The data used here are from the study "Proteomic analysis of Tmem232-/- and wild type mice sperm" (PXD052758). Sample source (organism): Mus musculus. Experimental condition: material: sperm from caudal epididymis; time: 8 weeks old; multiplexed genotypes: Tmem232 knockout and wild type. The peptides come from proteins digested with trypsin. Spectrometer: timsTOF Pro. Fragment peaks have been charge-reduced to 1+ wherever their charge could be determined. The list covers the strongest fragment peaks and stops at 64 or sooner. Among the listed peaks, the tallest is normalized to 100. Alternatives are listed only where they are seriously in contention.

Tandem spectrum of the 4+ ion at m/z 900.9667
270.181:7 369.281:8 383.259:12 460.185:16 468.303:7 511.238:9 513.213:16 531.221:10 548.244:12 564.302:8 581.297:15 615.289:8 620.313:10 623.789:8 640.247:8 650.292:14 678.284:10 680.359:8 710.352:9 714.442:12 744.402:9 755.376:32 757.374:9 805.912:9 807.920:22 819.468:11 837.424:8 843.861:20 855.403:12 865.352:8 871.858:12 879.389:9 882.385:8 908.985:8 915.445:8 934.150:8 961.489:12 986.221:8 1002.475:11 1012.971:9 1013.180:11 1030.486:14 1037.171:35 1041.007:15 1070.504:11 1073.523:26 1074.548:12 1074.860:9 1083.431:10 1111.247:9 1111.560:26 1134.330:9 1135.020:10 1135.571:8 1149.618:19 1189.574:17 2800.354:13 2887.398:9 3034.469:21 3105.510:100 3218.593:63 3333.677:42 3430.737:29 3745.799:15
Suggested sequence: GLVLIAFSQYLQKC[Carbamidomethyl]SYDEHAKLVQEVTDFAK
Posterior probability: 90%
Calculated monoisotopic mass: 3599.8334 Da
Precursor mass error: +1.2 ppm
Share of listed intensity explained: 41%
Backbone bonds with an ion: 12 of 30
Protein match: Albumin (Alb, P07724)
Species: Mus musculus
Measured neutral mass: 3599.838 Da
Order not shown by the fragments: G1-L2, Q9-K13, C14-D17, E18-K21, L22-E25, T27-K31
Assigned peaks: 3105.510: y26; 3218.593: y27; 3430.737: y29; 1073.523: y27 3+; 807.920: y14 2+; 3034.469: y25; 1149.618: y10; 1189.574: y20-H2O 2+; 581.297: y5; 2800.354: y23; 383.259: b4; 714.442: b7; 1070.504: y18 2+; 1111.247: y28 3+; 2887.398: y24; 680.359: y6; 270.181: b3